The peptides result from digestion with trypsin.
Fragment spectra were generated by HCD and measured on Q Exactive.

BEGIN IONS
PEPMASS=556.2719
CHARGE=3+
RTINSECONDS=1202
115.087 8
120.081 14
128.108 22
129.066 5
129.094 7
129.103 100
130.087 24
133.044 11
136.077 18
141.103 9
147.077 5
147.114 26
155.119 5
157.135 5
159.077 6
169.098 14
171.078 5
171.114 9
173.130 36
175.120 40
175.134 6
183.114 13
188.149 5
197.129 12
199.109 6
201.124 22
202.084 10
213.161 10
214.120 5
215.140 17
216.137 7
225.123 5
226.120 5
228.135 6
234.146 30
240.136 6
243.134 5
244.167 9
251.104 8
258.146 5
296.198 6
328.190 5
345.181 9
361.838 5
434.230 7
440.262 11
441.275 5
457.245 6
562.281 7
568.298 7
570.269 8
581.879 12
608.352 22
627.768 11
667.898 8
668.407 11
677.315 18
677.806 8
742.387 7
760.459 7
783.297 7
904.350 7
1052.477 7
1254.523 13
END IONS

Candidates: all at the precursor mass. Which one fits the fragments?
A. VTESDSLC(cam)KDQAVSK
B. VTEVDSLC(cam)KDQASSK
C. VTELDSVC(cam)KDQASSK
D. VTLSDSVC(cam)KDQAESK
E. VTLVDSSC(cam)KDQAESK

It is E, VTLVDSSC(cam)KDQAESK.

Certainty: confident
Fragment annotation: 129.103 y1-H2O; 130.087 y1-NH3; 133.044 C(cam) immonium; 147.114 y1; 173.130 a2; 183.114 b2-H2O; 201.124 b2; 216.137 y2-H2O; 234.146 y2; 296.198 b3-H2O; 328.190 int(LVD); 345.181 y3-H2O; 434.230 y4; 562.281 y5; 627.768 y11^2; 677.315 y6; 1052.477 y9; 1254.523 y11